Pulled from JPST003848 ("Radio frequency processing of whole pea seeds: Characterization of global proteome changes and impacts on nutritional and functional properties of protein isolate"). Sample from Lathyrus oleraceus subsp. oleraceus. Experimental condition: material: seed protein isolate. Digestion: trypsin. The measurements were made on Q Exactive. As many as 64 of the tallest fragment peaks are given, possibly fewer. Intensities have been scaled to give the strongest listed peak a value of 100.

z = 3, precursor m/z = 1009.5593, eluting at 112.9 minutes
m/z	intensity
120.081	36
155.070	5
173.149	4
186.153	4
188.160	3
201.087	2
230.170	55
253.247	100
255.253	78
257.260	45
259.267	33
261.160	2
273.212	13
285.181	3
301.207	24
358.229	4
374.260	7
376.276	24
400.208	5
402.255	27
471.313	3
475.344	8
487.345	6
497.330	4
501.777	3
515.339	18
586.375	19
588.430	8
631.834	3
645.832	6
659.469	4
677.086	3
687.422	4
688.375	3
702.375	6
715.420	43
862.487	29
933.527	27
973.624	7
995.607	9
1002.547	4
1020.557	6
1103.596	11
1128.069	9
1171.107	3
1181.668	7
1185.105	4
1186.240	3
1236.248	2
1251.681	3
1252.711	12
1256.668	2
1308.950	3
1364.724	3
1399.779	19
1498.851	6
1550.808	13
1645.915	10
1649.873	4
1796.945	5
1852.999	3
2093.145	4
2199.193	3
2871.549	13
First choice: [+229.1629]-ATLAEFASTFIFVFAGEGSGLALVK[+229.1629], carrying a sodium ion in place of a proton (+21.982 Da) at an undetermined site
Estimated confidence: good
Runners-up: none close
Neutral mass: 3025.656 Da
Assignments:
120.081	36	imm F
155.070	5	unknown
173.149	4	unknown
186.153	4	unknown
188.160	3	unknown
201.087	2	internal AE
230.170	55	whole tag
253.247	100	unknown
255.253	78	unknown
257.260	45	unknown
259.267	33	unknown
261.160	2	internal FI
273.212	13	a1
285.181	3	unknown
301.207	24	b1
358.229	4	unknown
374.260	7	a2
376.276	24	y1
400.208	5	unknown
402.255	27	b2
471.313	3	unknown
475.344	8	y2
487.345	6	a3
497.330	4	b3-H2O
501.777	3	unknown
515.339	18	b3
586.375	19	b4
588.430	8	y3
631.834	3	unknown
645.832	6	unknown
659.469	4	y4
677.086	3	unknown
687.422	4	a5
688.375	3	unknown
702.375	6	unknown
715.420	43	b5
862.487	29	b6
933.527	27	b7
973.624	7	y8
995.607	9	unknown
1002.547	4	b8-H2O
1020.557	6	b8
1103.596	11	b9-H2O
1128.069	9	unknown
1171.107	3	unknown
1181.668	7	y10
1185.105	4	unknown
1186.240	3	unknown
1236.248	2	unknown
1251.681	3	unknown
1252.711	12	y11
1256.668	2	y22++
1308.950	3	unknown
1364.724	3	unknown
1399.779	19	y12
1498.851	6	y13
1550.808	13	unknown
1645.915	10	y14
1649.873	4	unknown
1796.945	5	unknown
1852.999	3	unknown
2093.145	4	unknown
2199.193	3	unknown
2871.549	13	unknown